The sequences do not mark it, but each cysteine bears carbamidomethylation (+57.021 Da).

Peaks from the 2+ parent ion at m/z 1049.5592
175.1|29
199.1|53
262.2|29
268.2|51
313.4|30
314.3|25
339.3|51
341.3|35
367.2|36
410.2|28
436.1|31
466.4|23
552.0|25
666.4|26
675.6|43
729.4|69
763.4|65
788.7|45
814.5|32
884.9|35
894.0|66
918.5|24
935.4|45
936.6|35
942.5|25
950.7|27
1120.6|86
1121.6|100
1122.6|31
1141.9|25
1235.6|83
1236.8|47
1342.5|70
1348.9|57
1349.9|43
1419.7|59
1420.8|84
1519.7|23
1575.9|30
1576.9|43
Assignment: VVNPLGVALDGKGDLGTTESR (secure, 99%)
Chemical formula: C89H152N26O32 | Precursor error: -1.3 ppm | Share of listed intensity explained: 40% | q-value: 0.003
What each peak is:
y1 175.1
y2 262.2
y7 763.4
y9 935.4
y11 1120.6
y12 1235.6
y14 1419.7
y16 1575.9
y16++ 788.7
y19++ 950.7
b2 199.1
b3 313.4
b4 410.2
y9-NH3 918.5
y11-H2O++ 552.0
y12 13C 1236.8

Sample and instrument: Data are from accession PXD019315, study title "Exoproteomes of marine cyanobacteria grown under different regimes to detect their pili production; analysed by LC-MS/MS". The sample under study is from Synechococcus sp. The sample: strain: WH7803; genotype: wild type; medium: ASW medium. The peptides result from digestion with trypsin. Mass spectrometer Orbitrap Fusion, fragmentation HCD. Fragment masses are of low resolution, good to about 0.5 m/z.